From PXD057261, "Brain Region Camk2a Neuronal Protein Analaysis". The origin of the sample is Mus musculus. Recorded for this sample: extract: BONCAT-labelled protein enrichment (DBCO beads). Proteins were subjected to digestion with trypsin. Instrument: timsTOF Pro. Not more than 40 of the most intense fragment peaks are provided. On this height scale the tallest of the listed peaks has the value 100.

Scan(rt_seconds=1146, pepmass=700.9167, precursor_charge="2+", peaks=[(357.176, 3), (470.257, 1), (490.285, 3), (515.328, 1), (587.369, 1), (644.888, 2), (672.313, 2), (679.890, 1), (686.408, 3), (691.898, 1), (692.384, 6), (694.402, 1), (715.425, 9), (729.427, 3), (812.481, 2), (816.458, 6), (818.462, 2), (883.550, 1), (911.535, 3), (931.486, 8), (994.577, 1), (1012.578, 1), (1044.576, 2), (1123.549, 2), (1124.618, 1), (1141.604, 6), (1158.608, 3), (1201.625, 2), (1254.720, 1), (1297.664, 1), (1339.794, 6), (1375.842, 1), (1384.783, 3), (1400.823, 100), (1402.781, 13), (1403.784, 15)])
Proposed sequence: RALVFQPVTELK
Chance of being right: 0.90
Modifications: none | Monoisotopic mass: 1399.8187 Da | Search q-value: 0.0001 | Neutral mass: 1399.819 Da
Peaks accounted for: 490.285 y4 | 587.369 b5 | 686.408 y6 | 691.898 parent-H2O++ | 715.425 b6 | 812.481 b7 | 883.550 a8 | 911.535 b8 | 994.577 b9-H2O | 1012.578 b9 | 1124.618 b10-NH3 | 1254.720 b11 | 1400.823 parent